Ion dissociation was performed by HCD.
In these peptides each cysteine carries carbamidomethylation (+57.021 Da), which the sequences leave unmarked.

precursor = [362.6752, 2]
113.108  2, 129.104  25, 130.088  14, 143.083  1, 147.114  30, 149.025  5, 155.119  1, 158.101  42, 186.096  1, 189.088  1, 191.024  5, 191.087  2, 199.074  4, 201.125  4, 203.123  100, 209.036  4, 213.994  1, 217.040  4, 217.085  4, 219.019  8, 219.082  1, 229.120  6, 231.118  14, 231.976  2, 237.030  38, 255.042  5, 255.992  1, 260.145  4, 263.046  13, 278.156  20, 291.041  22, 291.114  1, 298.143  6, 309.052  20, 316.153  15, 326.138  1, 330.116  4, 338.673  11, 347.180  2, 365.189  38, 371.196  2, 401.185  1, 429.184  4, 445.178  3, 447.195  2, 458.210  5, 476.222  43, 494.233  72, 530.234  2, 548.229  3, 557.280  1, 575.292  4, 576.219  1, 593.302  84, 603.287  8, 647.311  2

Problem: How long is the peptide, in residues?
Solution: The peptide is 6 residues long.

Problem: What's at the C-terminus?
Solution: It is lysine (K).

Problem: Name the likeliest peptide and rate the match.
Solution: MVESMK
Certainty: 99%

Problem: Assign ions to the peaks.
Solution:
- y(1), 147.114
- y(2), 278.156
- y(3), 365.189
- y(4), 494.233
- y(5), 593.302
- b(2), 231.118
- b(4), 447.195
- y(1)-H2O, 129.104
- y(1)-NH3, 130.088
- y(2)-H2O, 260.145
- y(3)-H2O, 347.180
- y(4)-H2O, 476.222
- y(5)-H2O, 575.292
- b(4)-H2O, 429.184
- a(2), 203.123
- ES-CO internal, 189.088
- SM-CO internal, 191.087
- ES-H2O internal, 199.074
- VE-CO internal, 201.125
- ES internal, 217.085
- SM internal, 219.082
- VE internal, 229.120
- VES-H2O internal, 298.143
- VES internal, 316.153

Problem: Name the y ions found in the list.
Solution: y1, y2, y3, y4 and y5.

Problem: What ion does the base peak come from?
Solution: Ion: a(2). m/z: 203.123. Corresponds to the first 2 residues (MV), charge 1+, minus CO.

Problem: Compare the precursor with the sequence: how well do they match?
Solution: Theoretical m/z 362.6720; mass error +8.7 ppm.

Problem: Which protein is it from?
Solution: 14-3-3 protein epsilon (YWHAE, P62258), residues 23 to 28 (not unique: other genes encoding it, 1).